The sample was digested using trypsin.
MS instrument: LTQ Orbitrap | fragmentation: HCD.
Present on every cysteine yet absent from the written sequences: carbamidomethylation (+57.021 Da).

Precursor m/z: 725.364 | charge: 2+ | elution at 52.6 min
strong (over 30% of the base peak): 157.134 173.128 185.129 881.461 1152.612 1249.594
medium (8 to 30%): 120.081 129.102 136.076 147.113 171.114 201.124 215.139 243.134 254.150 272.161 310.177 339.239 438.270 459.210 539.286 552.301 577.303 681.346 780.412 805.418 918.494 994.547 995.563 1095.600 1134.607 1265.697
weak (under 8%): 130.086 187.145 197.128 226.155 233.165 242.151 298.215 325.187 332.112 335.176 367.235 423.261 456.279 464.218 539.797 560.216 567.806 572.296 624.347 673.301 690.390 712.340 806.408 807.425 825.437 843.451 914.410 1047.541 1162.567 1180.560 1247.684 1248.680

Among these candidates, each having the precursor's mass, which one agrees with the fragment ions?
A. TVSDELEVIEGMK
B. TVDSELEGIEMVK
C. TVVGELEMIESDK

(A)

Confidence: 0.99
Annotated peaks: 147.11 y1 | 335.18 y3 | 464.22 y4 | 577.30 y5 | 805.42 y7 | 918.49 y8 | 1047.54 y9 | 1162.57 y10 | 1249.59 y11 | 201.12 b2 | 129.10 y1-H2O | 130.09 y1-NH3 | 173.13 a2 | 332.11 int(SDE)
Looks chimeric with: AILGTLTVEEIYK (2+, m/z 725.41): 185.13 b2 | 298.22 b3 | 310.18 y2 | 423.26 y3 | 456.28 b5 | 552.30 y4 | 681.35 y5 | 780.41 y6 | 881.46 y7 | 994.55 y8 | 1095.60 y9 | 1152.61 y10 | 1265.70 y11